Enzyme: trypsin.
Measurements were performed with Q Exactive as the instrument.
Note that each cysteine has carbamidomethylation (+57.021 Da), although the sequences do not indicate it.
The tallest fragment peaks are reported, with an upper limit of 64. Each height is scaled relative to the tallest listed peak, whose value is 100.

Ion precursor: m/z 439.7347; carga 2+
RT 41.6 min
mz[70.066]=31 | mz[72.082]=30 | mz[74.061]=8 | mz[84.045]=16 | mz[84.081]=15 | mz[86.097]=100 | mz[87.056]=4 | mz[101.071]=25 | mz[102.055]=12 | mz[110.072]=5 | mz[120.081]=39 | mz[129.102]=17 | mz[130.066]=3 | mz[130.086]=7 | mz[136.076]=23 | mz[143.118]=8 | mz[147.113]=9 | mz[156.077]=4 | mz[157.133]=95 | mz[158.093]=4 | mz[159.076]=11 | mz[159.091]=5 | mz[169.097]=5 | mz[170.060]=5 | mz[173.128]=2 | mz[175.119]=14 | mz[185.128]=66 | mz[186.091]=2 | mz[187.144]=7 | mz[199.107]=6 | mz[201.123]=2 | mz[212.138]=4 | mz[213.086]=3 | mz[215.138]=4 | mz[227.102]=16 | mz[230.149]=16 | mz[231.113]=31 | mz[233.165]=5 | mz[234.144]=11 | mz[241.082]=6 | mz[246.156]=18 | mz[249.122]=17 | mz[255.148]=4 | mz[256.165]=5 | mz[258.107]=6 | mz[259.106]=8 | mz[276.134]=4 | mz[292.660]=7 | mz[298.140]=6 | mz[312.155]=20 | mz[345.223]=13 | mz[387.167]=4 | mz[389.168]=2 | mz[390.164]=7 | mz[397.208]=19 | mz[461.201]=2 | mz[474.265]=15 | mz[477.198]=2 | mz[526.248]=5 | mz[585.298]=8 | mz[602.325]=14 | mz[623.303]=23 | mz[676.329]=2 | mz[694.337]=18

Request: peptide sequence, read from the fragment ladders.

The precursor at m/z 439.7347 with charge 2+ has a neutral mass of 877.455 Da.

We read the y series from the C-terminus, starting from water plus a proton (19.018):
y1 147.113: +128.095 = K
y2 234.144: +87.031 = S
y3 397.208: +163.064 = Y
y4 526.248: +129.040 = E
y5 623.303: +97.055 = P
y6 694.337: +71.034 = A
Last y ion to whole peptide (MH+): 184.13 = tentatively A + L/I, order unknown

b ions, from the N-terminus, starting at a proton (1.007):
b2 185.128: +184.121 = tentatively A + L/I, order unknown
b3 256.165: +71.037 = A

Putting the steps together: (184.121 Da)APEYSK. This is not a full sequence.

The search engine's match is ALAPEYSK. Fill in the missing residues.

Gap 184.121 -> AL (184.121)
Whole peptide: calculated 877.455 Da, measured 877.455.

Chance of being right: 99%
Fragment matches: 147.113 [y1]; 234.144 [y2]; 397.208 [y3]; 526.248 [y4]; 623.303 [y5]; 312.155 [y5^2]; 694.337 [y6]; 185.128 [b2]; 256.165 [b3]; 129.102 [y1-H2O]; 130.086 [y1-NH3]; 676.329 [y6-H2O]; 157.133 [a2]; 169.097 [AP internal]; 199.107 [PE-CO internal]; 227.102 [PE internal]; 298.140 [APE internal]; 390.164 [PEY internal]; 461.201 [APEY internal]; 477.198 [PEYS internal]; 70.066 [imm(P)]; 84.045 [imm(E-H2O)]; 84.081 [imm(K-NH3)]; 86.097 [imm(L/I)]; 102.055 [imm(E)]; 136.076 [imm(Y)]